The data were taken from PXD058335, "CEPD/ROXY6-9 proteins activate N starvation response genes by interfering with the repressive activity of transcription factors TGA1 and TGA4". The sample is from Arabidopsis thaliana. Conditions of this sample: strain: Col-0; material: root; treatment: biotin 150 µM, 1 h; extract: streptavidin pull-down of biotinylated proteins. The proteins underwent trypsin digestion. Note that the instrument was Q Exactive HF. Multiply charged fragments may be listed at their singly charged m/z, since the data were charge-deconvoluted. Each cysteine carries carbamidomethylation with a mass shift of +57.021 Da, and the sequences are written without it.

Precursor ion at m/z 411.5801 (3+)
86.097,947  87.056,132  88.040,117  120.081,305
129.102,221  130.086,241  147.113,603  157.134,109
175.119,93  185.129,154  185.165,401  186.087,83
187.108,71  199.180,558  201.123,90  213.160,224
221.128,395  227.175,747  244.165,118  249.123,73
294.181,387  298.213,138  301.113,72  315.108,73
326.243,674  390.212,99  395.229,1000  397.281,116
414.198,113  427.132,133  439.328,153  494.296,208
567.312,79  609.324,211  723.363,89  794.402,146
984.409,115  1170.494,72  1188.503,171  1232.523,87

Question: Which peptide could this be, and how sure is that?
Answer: LLVIANDVTFK
Probability: 95%

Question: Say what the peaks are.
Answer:
ion	m/z
y(1)	147.113
y(2)	294.181
y(3)	395.229
y(4)	494.296
y(5)	609.324
y(6)	723.363
y(7)	794.402
b(2)	227.175
b(3)	326.243
b(4)	439.328
y(1)-18	129.102
y(1)-17	130.086
a(2)	199.180
int. IA-28	157.134
int. IA	185.129
int. LV-28	185.165
int. AN	186.087
int. VT	201.123
int. LV	213.160
int. TF-28	221.128
int. TF	249.123
int. AND	301.113
int. LVIA	397.281
int. IAND	414.198
imm L/I	86.097
imm N	87.056
imm D	88.040
imm F	120.081

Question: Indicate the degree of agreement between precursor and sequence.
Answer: The calculated m/z comes out at 411.5798, for an error of +0.7 ppm.

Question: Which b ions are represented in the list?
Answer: b2, b3 and b4.

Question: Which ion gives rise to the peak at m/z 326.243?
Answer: At m/z 326.243 the ion is b(3), which denotes the first 3 residues (LLV), charge 1+.